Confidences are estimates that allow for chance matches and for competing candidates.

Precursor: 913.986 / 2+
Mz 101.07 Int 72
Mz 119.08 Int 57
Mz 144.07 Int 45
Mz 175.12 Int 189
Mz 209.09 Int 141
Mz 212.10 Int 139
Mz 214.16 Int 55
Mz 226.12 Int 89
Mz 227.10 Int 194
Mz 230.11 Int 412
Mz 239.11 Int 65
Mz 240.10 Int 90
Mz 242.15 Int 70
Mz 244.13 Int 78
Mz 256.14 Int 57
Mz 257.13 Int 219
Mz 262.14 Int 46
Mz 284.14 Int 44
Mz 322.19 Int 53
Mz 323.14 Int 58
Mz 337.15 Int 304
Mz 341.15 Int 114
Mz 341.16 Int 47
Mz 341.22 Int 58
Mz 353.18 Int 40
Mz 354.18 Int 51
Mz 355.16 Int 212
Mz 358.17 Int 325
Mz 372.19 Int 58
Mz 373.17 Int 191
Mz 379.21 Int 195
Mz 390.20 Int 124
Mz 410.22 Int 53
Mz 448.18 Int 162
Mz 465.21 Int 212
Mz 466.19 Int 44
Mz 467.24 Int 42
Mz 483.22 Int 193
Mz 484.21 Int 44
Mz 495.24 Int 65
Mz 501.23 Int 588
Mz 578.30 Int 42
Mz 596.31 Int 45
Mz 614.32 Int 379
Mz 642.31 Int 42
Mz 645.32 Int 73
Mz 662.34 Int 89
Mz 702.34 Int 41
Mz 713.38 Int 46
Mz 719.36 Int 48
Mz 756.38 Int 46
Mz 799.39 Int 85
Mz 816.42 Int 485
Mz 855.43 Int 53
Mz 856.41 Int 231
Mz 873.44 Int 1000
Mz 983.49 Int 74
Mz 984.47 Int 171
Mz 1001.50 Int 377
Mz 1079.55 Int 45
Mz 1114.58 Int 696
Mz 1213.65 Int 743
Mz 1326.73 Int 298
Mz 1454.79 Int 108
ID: (+42.01)-TTQQIVLQGPGPWGFR (very strong, 99%)
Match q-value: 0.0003; From protein: PDZ and LIM domain protein 1 (Pdlim1, O70400); Location: 2-17; Measured neutral mass: 1825.957 Da
Fragment annotation: 175.12 y1, 322.19 y2, 379.21 y3, 662.34 y5, 719.36 y6, 816.42 y7, 873.44 y8, 1001.50 y9, 1114.58 y10, 1213.65 y11, 1326.73 y12, 1454.79 y13, 144.07 b1, 373.17 b3, 501.23 b4, 614.32 b5, 713.38 b6, 645.32 y5-NH3, 702.34 y6-NH3, 799.39 y7-NH3, 856.41 y8-NH3, 984.47 y9-NH3, 227.10 b2-H2O, 355.16 b3-H2O, 483.22 b4-H2O, 484.21 b4-NH3, 596.31 b5-H2O, 212.10 int(GPG), 214.16 int(QI-CO), 230.11 int(TQ), 242.15 int(QI), 256.14 int(PW-CO), 257.13 int(QQ), 284.14 int(PW), 341.16 int(GPW), 341.22 int(QIV), 358.17 int(TQQ), 495.24 int(PGPWG), 642.31 int(PGPWGF), 101.07 imm. Q

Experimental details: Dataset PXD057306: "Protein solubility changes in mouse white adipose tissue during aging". Source organism: Mus musculus. Recorded for this sample: run type: fraction series; material: white adipose tissue; fraction: basic pH reverse phase fraction 40. Proteins were digested with trypsin. Fragmentation was carried out by HCD, with Q Exactive HF as the instrument.